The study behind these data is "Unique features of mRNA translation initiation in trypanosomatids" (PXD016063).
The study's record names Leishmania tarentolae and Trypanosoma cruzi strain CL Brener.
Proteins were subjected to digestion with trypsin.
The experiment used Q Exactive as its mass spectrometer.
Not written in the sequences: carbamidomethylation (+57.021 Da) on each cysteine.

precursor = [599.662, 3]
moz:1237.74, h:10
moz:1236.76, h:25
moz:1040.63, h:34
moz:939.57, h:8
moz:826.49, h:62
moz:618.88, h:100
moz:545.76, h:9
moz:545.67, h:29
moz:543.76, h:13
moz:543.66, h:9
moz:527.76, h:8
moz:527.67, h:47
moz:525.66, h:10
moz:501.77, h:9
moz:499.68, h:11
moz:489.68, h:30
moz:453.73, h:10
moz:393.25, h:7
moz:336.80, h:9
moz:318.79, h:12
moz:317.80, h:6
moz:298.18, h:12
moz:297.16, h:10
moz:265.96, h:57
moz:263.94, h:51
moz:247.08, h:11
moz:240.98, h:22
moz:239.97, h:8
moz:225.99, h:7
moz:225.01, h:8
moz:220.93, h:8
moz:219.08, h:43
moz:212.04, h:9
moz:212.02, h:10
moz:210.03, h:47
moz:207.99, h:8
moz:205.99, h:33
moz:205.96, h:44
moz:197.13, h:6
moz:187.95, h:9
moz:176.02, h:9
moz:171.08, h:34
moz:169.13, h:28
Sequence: DMQSVPVTLPKQQGLR [highly likely, 90%]
Modified residues: none
Formula: C77H133N23O24S
Monoisotopic mass: 1795.9615 Da
Backbone bonds with an ion: 5 of 15
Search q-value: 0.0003
Protein: 40S ribosomal protein S4 (Tc00.1047053509683.117, Q4D5P4)
Organism: Trypanosoma cruzi
Residues whose order the peaks leave open: D1-M2, Q3-V5, P6-V7, P10-R16
Fragment annotation: y7 at 826.49; y8 at 939.57; y9 at 1040.63; y11 at 1236.76; y11^2+ at 618.88; b2 at 247.08; a2 at 219.08; int. PVT at 298.18